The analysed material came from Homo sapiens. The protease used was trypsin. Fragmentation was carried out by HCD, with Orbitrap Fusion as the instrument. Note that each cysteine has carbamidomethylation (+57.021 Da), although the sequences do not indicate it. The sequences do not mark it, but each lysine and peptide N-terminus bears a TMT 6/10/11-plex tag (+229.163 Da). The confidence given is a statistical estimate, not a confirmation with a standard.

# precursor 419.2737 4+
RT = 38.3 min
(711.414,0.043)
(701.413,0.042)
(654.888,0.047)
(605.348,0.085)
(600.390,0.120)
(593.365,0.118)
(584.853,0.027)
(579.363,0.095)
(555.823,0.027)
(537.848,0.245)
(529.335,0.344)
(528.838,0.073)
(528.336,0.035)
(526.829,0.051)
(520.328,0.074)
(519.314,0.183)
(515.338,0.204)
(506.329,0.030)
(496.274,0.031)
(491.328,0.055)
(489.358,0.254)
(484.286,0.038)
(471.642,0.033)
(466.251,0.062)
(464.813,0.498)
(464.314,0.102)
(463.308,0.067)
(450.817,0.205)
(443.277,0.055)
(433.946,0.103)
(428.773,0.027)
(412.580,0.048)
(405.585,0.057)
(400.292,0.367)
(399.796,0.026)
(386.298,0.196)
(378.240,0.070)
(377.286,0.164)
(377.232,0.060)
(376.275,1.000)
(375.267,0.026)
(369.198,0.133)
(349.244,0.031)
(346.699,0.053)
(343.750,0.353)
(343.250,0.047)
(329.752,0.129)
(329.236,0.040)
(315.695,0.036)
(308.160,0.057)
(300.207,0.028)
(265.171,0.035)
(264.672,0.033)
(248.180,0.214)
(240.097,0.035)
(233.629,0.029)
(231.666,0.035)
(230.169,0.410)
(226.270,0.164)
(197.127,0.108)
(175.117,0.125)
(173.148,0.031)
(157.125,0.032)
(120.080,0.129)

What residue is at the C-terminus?
K = lysine.

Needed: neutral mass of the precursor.
The calculation (m/z − 1.00728) × 4 returns 1673.066 Da.

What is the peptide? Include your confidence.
{"VKLEEQLK": "99%"}

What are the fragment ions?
[(230.169, "whole tag"), (329.236, "b1"), (343.750, "b2^2+"), (376.275, "y1"), (400.292, "b3^2+"), (464.813, "b4^2+"), (489.358, "y2"), (520.328, "b5-18^2+"), (529.335, "b5^2+"), (584.853, "b6-17^2+"), (593.365, "b6^2+"), (600.390, "y3-17")]

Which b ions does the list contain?
b1, b2, b3, b4, b5 and b6.

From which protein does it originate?
GrpE protein homolog 1, mitochondrial (GRPEL1, Q9HAV7), residues 65 to 72.